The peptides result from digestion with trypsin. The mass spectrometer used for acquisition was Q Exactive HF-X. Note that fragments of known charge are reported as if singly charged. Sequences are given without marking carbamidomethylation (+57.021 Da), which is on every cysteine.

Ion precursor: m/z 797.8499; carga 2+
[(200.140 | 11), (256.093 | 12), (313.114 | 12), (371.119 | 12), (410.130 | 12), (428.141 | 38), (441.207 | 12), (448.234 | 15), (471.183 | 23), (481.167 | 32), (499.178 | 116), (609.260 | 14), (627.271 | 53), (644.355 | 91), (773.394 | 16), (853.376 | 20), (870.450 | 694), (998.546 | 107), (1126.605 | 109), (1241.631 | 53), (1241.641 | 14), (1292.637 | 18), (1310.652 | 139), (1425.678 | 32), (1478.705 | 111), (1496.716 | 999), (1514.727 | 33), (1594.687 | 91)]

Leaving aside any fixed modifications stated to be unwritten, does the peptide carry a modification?
Affirmative: phosphorylation on S3.

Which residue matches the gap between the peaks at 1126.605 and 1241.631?
They sit 115.026 apart, and that matches aspartate (D) (residue mass 115.027).

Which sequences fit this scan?
ADS(ph)DGAKPEPVAMAR (very strong)

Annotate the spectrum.
200.14 -> internal-AK, 256.09 -> b3-H3PO4, 371.12 -> b4-H3PO4, 428.14 -> b5-H3PO4, 448.23 -> y4, 499.18 -> b6-H3PO4, 627.27 -> b7-H3PO4, 644.36 -> y6, 773.39 -> y7, 853.38 -> b9-H3PO4, 870.45 -> y8, 998.55 -> y9, 1126.61 -> y11, 1241.63 -> y12, 1310.65 -> y13-H3PO4, 1425.68 -> y14-H3PO4, 1594.69 -> prec